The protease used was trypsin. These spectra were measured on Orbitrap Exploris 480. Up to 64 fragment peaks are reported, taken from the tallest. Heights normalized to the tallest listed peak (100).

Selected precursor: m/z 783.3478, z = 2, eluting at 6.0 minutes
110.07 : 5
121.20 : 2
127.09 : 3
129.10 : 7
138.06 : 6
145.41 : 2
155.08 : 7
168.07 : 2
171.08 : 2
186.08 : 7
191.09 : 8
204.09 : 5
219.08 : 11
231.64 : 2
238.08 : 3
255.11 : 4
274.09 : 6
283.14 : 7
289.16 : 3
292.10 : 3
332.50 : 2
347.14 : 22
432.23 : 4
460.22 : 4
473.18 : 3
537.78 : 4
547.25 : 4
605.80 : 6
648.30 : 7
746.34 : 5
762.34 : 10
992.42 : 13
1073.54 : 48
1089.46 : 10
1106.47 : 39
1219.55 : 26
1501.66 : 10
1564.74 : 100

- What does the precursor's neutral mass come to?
  1564.681 Da = 2 × (m/z − 1.00728).

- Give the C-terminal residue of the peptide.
  Residue: arginine (R).

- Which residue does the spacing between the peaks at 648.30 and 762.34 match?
  Gap: 114.04 | Match: asparagine (N) | Residue mass: 114.04

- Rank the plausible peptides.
  M[Oxidation]AQINTENTEENR
Probability: 99%

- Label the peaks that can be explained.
  - 289.16: y2
- 547.25: y4
- 648.30: y5
- 762.34: y6
- 992.42: y8
- 1106.47: y9
- 1219.55: y10
- 219.08: b2
- 347.14: b3
- 460.22: b4
- 1089.46: y9-NH3
- 155.08: b2-CH4SO
- 283.14: b3-CH4SO
- 191.09: a2

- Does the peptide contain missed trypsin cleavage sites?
  Zero missed sites.